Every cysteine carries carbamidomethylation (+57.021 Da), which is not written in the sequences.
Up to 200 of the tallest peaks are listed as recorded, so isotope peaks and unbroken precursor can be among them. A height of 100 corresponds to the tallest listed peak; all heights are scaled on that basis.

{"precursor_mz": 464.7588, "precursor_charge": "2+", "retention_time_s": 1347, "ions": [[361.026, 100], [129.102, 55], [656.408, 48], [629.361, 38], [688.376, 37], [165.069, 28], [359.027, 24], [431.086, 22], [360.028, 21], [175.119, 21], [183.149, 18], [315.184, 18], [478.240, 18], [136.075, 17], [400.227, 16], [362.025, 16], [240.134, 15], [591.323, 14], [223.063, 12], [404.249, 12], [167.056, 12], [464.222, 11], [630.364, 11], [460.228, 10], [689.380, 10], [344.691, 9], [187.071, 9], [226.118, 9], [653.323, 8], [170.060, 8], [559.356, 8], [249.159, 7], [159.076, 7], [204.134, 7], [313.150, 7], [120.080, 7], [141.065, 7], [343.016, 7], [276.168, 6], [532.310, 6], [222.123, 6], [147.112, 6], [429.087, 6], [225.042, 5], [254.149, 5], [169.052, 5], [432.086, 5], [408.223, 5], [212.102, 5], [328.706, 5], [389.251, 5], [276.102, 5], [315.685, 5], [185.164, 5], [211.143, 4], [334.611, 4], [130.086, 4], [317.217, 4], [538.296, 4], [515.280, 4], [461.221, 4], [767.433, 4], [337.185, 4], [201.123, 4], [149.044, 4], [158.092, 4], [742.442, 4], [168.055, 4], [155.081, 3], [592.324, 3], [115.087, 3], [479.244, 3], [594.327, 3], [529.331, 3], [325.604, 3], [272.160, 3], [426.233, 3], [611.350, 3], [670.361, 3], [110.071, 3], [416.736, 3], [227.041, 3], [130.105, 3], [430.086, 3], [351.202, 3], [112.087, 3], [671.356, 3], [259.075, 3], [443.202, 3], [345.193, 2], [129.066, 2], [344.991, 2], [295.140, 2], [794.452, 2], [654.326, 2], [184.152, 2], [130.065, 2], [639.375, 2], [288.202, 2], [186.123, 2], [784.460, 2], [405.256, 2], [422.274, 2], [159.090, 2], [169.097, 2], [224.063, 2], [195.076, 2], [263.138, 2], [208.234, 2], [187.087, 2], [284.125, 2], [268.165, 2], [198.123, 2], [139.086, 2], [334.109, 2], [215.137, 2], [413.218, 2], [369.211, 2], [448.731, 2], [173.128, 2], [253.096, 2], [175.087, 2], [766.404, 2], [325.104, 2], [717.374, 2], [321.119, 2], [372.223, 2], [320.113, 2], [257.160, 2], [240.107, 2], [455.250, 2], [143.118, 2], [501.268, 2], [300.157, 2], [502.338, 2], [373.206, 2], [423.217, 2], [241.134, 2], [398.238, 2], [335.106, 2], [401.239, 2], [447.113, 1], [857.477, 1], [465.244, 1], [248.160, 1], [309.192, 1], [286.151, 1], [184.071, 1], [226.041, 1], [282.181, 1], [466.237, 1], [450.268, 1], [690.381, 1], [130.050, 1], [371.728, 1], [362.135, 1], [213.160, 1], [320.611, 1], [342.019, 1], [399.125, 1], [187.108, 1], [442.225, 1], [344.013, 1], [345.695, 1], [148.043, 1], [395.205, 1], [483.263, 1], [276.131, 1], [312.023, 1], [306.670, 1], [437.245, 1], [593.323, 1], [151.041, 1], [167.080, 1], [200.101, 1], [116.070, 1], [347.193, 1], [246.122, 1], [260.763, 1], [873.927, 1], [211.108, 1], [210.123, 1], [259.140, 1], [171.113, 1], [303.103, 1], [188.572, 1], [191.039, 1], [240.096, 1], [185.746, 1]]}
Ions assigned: 147.112 -> y1 +K, 204.134 -> y2 +G, 317.217 -> y3 +L, 404.249 -> y4 +S, 532.310 -> y5 +Q, 629.361 -> y6 +P, 315.184 -> y6(2+), 742.442 -> y7 +L, 371.728 -> y7(2+), 857.477 -> y8 +D, 187.071 -> b2 +AD, 300.157 -> b3 +L, 129.102 -> y1-H2O, 130.086 -> y1-NH3, 186.123 -> y2-H2O, 187.108 -> y2-NH3, 515.280 -> y5-NH3, 611.350 -> y6-H2O, 306.670 -> y6-NH3(2+), 159.076 -> a2, 272.160 -> a3, 315.685 -> y6(2+) M+1, 405.256 -> y4 M+1, 630.364 -> y6 M+1
Call: ADLPQSLGK
P(correct): 90%
Also possible: none
Modifications: none; Intensity explained: 20%; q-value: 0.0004; Precursor neutral mass: 927.503 Da

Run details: The protease used was trypsin. The measurements used Q Exactive as the mass spectrometer and HCD for fragmentation.